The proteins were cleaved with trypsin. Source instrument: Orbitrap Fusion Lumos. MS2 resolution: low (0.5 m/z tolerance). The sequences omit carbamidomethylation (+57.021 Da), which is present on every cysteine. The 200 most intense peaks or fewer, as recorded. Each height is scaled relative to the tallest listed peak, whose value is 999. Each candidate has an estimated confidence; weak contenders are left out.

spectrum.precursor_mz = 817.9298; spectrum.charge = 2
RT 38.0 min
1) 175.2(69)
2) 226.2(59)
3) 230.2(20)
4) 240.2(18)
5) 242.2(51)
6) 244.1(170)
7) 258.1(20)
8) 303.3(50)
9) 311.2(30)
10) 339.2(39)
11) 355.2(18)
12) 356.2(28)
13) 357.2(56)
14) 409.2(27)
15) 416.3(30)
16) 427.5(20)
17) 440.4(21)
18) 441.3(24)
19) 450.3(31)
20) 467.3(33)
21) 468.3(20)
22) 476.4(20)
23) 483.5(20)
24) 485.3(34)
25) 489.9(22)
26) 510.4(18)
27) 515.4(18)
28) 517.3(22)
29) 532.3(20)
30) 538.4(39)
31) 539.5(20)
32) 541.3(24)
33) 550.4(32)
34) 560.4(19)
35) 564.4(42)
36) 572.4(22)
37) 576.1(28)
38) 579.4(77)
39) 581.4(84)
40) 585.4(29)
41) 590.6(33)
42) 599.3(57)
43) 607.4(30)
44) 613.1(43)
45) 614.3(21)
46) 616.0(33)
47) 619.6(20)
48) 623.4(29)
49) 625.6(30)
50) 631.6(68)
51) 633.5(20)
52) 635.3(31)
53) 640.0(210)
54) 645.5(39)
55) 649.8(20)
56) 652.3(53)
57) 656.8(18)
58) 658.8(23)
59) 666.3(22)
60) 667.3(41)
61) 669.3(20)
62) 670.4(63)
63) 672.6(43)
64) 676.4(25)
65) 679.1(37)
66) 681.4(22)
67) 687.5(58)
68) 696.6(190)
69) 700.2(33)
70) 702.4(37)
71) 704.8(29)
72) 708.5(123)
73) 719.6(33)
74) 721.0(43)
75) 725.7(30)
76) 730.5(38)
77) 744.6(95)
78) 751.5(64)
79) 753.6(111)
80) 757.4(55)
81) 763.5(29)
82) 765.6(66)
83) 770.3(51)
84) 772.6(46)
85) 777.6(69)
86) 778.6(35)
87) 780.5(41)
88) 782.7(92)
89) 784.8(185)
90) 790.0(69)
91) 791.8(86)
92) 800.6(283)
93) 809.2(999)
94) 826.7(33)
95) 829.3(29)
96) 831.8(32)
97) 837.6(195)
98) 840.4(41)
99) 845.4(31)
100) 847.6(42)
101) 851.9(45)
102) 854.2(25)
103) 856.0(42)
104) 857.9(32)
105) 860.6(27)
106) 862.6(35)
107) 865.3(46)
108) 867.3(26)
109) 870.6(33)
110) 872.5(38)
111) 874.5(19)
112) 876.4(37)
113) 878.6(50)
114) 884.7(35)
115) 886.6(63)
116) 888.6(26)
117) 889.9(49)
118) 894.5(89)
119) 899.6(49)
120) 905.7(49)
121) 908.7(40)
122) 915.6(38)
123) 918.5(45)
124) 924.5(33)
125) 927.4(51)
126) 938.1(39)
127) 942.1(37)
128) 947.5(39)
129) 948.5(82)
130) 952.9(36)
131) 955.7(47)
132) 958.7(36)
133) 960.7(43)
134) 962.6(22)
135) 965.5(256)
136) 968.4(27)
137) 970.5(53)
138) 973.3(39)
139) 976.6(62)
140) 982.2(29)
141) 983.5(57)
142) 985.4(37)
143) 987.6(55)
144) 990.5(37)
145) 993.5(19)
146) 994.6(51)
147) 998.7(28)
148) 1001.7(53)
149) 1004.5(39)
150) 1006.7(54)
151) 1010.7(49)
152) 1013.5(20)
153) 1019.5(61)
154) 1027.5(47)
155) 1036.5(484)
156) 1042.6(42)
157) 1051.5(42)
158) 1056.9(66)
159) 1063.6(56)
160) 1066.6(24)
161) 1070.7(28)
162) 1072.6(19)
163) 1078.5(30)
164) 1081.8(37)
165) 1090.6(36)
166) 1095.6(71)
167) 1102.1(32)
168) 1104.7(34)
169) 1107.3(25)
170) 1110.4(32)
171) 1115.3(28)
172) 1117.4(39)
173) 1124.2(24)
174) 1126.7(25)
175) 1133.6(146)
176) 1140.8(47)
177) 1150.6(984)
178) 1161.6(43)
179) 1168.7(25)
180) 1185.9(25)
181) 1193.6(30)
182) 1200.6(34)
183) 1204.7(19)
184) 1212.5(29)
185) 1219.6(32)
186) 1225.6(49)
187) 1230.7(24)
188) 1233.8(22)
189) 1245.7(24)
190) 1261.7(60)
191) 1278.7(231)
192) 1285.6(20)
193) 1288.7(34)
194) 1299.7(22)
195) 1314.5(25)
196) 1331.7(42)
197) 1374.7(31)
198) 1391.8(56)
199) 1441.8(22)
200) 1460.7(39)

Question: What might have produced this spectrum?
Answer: ENLKNAQEEYIKR
Confidence: 0.99

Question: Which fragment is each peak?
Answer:
175.2: y1
226.2: b2-H2O
244.1: b2
303.3: y2
339.2: b3-H2O
357.2: b3
416.3: y3
467.3: b4-H2O
485.3: b4
579.4: y4
581.4: b5-H2O
599.3: b5
640.0: y10++
670.4: b6
696.6: y11++
708.5: y5
744.6: y12-H2O++
753.6: y12++
780.5: b7-H2O
809.2: prec-H2O++
837.6: y6
948.5: y7-NH3
965.5: y7
1036.5: y8
1133.6: y9-NH3
1150.6: y9
1219.6: b10
1278.7: y10
1391.8: y11
1460.7: b12

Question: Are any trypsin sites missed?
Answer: Yes; the enzyme missed 2, after K4 and K12.

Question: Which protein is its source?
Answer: Fructose-bisphosphate aldolase (ALDOA, A0A6J0U140), residues 319 to 331.